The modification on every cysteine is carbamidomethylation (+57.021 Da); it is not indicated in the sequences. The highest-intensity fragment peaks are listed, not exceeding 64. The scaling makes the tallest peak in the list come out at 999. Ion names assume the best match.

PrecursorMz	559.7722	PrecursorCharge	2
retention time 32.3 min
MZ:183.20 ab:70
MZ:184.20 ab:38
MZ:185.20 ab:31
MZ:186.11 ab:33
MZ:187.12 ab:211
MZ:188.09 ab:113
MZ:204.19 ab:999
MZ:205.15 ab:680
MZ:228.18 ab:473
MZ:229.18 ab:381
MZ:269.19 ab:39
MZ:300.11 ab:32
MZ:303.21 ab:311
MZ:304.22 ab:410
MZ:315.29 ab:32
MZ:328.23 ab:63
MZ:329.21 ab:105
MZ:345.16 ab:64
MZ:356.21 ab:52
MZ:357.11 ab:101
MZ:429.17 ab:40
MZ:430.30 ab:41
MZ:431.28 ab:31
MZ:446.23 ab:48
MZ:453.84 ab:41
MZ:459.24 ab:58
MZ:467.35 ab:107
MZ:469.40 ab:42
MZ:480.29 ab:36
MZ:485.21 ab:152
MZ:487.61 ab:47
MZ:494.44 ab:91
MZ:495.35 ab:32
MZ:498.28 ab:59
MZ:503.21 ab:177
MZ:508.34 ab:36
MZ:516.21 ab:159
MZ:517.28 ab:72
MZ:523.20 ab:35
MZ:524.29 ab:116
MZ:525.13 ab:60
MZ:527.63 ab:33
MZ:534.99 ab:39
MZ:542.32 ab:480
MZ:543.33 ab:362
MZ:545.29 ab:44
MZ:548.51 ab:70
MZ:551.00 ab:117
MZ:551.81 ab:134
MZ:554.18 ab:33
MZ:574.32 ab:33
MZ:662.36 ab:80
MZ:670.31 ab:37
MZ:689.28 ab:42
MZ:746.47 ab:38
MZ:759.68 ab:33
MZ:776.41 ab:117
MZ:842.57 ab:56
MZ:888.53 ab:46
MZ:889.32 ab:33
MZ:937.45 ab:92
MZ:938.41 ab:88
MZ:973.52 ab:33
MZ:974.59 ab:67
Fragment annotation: y2 +FY 329.21, y4 +DT 545.29, b6 574.32, b9 +DTF 937.45, a3 303.21, precursor-H2O^2 551.00
Leading candidate: TKTVGSDTFY 85% or anything else 15%
Mods: none
Molecular formula: C50H75N11O18
Theoretical neutral mass: 1117.5292 Da
Explained intensity: 9%
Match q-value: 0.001
From protein: Kininogen-1 (KNG1, P01042)
Organism: Homo sapiens
Precursor neutral mass: 1117.530 Da
Residues whose order the peaks leave open: T1-S6, D7-T8

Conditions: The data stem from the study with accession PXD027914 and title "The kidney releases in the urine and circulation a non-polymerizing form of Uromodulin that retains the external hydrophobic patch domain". This one is from Homo sapiens. Sample conditions: method: Orbitrap Fusion Lumos, chymotrypsin digest, CID. For digestion, chymotrypsin was used. The peptide ions were fragmented by CID. Fragments were measured at unit resolution, so match them within 0.5 m/z.